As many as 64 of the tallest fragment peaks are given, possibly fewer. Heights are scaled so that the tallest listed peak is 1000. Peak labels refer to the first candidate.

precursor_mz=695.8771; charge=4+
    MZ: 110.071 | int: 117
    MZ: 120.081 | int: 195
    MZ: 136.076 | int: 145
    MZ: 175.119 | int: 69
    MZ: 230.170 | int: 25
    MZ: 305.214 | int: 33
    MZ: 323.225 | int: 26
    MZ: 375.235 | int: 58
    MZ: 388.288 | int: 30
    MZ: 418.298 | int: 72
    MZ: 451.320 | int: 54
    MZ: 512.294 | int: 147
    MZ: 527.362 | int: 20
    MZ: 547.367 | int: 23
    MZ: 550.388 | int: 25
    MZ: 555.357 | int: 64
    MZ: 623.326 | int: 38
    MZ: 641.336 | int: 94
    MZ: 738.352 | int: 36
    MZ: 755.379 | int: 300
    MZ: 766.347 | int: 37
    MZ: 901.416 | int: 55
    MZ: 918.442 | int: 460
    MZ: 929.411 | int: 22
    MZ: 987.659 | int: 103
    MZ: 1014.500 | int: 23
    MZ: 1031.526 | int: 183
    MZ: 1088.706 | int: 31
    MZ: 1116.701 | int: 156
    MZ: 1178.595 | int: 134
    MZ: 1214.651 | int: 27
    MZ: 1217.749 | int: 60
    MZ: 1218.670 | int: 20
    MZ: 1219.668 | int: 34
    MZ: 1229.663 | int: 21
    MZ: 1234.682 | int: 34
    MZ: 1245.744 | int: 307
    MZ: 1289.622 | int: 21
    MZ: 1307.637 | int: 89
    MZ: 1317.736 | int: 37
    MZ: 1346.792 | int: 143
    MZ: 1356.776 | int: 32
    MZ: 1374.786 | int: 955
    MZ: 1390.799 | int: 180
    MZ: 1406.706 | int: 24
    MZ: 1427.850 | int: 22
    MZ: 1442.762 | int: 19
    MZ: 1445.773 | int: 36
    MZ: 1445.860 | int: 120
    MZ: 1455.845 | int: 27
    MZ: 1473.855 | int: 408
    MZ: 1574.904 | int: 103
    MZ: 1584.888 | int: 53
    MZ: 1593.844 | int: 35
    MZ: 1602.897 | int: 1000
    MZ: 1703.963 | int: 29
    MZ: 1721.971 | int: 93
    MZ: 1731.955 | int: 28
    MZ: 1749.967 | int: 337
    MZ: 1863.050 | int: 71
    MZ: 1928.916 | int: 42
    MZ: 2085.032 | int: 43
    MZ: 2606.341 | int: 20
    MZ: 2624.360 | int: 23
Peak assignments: 110.071 immonium H, 120.081 immonium F, 136.076 immonium Y, 175.119 y1, 305.214 whole tag, 375.235 y3, 418.298 b1, 512.294 y4, 527.362 a2, 555.357 b2, 623.326 y5-H2O, 641.336 y5, 738.352 y6-NH3, 755.379 y6, 901.416 y7-NH3, 918.442 y7, 987.659 b3, 1014.500 y8-NH3, 1031.526 y8, 1088.706 a4, 1116.701 b4, 1178.595 y9, 1217.749 a5, 1245.744 b5, 1289.622 y10-H2O, 1307.637 y10, 1346.792 a6, 1356.776 b6-H2O, 1374.786 b6, 1406.706 y11, 1445.860 a7, 1455.845 b7-H2O, 1473.855 b7, 1574.904 a8, 1584.888 b8-H2O, 1602.897 b8, 1721.971 a9, 1731.955 b9-H2O, 1749.967 b9, 1863.050 b10
Assignment: (tmtpro)-LHK(tmtpro)EEEVEFLYNEHTVR, probability 0.99
Modified residues: a TMTpro tag on the N-terminus and a TMTpro tag on K3
Chemical formula: C113[13C]14H196N28[15N]4O37
Monoisotopic mass: 2779.4790 Da
Share of listed intensity explained: 88%
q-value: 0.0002
Protein's organism: Rattus norvegicus
Precursor neutral mass: 2779.479 Da
Residues whose order the peaks leave open: T15-V16

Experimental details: Biological source: Rattus norvegicus. Conditions of this sample: material: hippocampus; time: young adult (8 weeks old at start); tmt mix: ethanol gavage and water gavage rats; fraction: 22. Proteolysis: trypsin. Measured on Q Exactive HF.